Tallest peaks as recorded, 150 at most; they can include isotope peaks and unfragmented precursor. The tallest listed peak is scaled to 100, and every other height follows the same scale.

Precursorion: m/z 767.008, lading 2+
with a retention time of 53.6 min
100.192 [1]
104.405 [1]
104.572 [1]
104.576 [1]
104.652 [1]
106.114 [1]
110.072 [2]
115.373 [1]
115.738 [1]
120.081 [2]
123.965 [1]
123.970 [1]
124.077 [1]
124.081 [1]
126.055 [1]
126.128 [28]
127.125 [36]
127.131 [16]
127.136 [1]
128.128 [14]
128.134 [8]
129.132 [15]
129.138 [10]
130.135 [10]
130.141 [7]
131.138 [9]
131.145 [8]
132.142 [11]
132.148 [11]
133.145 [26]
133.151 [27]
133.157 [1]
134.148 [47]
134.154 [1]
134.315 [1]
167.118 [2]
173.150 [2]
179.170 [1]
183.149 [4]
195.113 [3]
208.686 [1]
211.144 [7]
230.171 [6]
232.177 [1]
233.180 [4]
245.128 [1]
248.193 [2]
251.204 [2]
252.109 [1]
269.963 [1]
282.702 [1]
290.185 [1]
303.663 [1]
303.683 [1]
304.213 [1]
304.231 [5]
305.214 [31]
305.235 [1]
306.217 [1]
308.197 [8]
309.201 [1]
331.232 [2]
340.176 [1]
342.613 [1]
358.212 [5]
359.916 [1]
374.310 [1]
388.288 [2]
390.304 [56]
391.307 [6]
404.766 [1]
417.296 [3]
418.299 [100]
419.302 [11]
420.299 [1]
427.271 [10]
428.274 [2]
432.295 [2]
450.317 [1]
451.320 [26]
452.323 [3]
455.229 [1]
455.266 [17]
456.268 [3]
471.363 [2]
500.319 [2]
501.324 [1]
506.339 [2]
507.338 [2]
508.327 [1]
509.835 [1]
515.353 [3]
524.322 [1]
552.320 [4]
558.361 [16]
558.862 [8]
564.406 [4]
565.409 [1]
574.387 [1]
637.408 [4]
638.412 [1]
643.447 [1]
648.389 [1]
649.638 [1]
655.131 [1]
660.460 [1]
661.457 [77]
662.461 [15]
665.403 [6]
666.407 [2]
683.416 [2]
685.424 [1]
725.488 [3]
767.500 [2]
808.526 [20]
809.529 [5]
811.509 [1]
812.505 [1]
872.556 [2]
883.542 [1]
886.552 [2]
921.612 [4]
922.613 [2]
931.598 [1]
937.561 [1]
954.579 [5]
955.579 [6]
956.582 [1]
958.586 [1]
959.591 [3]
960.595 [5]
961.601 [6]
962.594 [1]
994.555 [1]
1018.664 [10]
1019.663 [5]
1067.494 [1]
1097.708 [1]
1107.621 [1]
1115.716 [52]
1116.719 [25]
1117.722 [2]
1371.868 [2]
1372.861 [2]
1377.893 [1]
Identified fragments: 451.320 [y1 +K[TMTpro]] | 564.406 [y2 +I] | 661.457 [y3 +P] | 808.526 [y4 +F] | 404.766 [y4 2+] | 921.612 [y5 +L] | 1018.664 [y6 +P] | 509.835 [y6 2+] | 1115.716 [y7 +P] | 558.361 [y7 2+] | 418.299 [b1 +[TMTpro]-I] | 515.353 [b2 +P] | 725.488 [b4 +PL] | 872.556 [b5 +F] | 643.447 [y3-H2O] | 390.304 [a1] | 167.118 [int PP-CO] | 183.149 [int PL-CO] | 195.113 [int PP] | 211.144 [int PL] | 245.128 [int FP] | 308.197 [int PPL] | 358.212 [int PLF] | 455.266 [int PPLF] | 552.320 [int PPLFP] | 665.403 [int PPLFPI] | 120.081 [immonium F] | 305.214 [cleaved tag] | 126.128 [tag reporter] | 127.125 [tag reporter] | 127.131 [tag reporter] | 127.136 [tag reporter] | 128.128 [tag reporter] | 128.134 [tag reporter] | 129.132 [tag reporter] | 129.138 [tag reporter] | 130.135 [tag reporter] | 130.141 [tag reporter] | 131.138 [tag reporter] | 131.145 [tag reporter] | 132.142 [tag reporter] | 132.148 [tag reporter] | 133.145 [tag reporter] | 133.151 [tag reporter] | 133.157 [tag reporter] | 134.148 [tag reporter] | 134.154 [tag reporter] | 306.217 [cleaved tag isotope] | 309.201 [int PPL isotope] | 391.307 [a1 isotope] | 419.302 [b1 isotope] | 452.323 [y1 isotope] | 456.268 [int PPLF isotope] | 558.862 [y7 2+ isotope] | 565.409 [y2 isotope] | 662.461 [y3 isotope] | 666.407 [int PPLFPI isotope] | 809.529 [y4 isotope] | 922.613 [y5 isotope] | 1019.663 [y6 isotope] | 1116.719 [y7 isotope] | 1117.722 [y7 2nd isotope]
Top hit: [TMTpro]-IPPLFPIK[TMTpro]
Confidence in the match: confident, 99%
Molecular formula: C64[13C]14H127N11[15N]4O15 | Calculated mass: 1531.9987 Da | Cleavages seen: 7 of 7 | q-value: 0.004 | Source protein: Breast cancer type 1 susceptibility protein (BRCA1, P38398) | Precursor neutral mass: 1532.001 Da

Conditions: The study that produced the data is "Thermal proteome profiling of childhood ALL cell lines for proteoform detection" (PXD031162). The analysed material came from Homo sapiens. Digestion of the proteins employed trypsin. The fragmentation method was HCD, and the measurements were made on Q Exactive HF.